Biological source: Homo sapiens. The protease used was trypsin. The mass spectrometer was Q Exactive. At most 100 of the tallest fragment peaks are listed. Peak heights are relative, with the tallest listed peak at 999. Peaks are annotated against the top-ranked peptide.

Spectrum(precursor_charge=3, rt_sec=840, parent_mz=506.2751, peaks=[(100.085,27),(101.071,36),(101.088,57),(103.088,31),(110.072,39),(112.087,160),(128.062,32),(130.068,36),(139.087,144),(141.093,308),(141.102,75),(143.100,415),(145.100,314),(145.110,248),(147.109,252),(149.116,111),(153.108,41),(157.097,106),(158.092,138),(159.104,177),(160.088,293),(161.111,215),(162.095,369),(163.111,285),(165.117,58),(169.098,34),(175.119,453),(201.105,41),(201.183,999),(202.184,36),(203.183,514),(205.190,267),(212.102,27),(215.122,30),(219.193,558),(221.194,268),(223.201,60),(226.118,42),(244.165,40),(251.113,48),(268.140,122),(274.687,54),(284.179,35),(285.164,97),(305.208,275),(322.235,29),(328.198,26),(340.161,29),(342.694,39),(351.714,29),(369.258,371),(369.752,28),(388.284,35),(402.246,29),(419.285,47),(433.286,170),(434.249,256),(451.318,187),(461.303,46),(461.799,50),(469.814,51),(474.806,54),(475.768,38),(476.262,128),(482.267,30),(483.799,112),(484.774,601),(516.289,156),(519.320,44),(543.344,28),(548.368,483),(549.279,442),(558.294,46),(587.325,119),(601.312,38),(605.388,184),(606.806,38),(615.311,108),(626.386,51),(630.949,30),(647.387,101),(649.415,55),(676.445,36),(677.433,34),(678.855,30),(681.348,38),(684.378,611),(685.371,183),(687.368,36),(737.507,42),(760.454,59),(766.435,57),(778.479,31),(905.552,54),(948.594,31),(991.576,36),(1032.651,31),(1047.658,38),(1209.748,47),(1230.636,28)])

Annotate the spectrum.
175.119 y1+, 402.246 y4+, 516.289 y6+, 587.325 y7+, 684.378 y8+, 342.694 y8++, 484.774 y10++, 434.249 b1+, 549.279 b2+, 558.294 b8++, 615.311 b10++, 158.092 y1-NH3+, 328.198 y3-NH3+, 476.262 y10-NH3++, 606.806 b10-NH3++, 226.118 int(PAG), 340.161 int(PAGGG), 101.071 imm Q, 112.087 imm R-NH3

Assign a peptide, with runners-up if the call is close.
[iTRAQ8plex]-EDQRPAGGGGLR (0.99)

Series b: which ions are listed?
b1, b2, b8 and b10.